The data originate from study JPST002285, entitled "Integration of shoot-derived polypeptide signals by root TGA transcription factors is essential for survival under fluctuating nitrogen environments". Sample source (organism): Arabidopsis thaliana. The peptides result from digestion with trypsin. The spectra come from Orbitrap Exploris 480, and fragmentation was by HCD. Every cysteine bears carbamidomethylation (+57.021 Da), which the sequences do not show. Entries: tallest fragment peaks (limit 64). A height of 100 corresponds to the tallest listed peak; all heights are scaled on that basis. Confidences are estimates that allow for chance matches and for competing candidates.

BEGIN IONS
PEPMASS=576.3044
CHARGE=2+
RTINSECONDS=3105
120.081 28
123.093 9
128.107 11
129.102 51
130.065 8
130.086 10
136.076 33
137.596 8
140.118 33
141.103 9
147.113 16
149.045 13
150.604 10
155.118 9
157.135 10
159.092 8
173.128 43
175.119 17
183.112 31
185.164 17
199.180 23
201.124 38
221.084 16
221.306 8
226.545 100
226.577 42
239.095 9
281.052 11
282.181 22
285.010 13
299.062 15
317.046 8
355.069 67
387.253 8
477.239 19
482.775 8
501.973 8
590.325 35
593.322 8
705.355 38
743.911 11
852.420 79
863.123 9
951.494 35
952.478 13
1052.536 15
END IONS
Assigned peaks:
175.119: y1
477.239: y4
590.325: y5
705.355: y6
852.420: y7
951.494: y8
1052.536: y9
201.124: b2
183.112: b2-H2O
282.181: b3-H2O
173.128: a2
120.081: imm F
Suggested sequence: VTVFDITSNR
Estimated probability: 99%
Modifications: none | Chemical formula: C50H82N14O17 | Theoretical neutral mass: 1150.5982 Da | Explained intensity: 39%